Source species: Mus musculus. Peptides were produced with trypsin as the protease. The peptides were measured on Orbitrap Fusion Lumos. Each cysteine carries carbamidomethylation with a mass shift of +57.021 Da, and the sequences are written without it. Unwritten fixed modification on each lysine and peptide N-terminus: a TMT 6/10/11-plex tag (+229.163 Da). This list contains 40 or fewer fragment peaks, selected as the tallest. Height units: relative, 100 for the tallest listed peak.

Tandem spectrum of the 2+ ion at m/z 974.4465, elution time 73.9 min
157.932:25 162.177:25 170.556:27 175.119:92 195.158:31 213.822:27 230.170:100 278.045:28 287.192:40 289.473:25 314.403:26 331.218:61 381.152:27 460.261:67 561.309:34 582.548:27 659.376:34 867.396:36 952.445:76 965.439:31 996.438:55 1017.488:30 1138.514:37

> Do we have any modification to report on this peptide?
No, none.

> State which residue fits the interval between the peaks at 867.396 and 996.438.
Gap 129.042: glutamate (E), residue mass 129.043.

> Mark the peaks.
mz,ion
175.119,y1 +R
867.396,y8
996.438,y9 +E
331.218,b1 +T
460.261,b2 +E
561.309,b3 +T
952.445,b6 +FED
1138.514,b8 +EG
965.439,prec-H2O++
230.170,tag ion

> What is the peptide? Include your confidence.
TETFEDEGAENSFSR, probability 99%

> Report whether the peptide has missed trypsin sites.
Zero.

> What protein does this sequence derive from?
Failed axon connections homolog (Faxc, Q3UMF9), residues 367 to 381.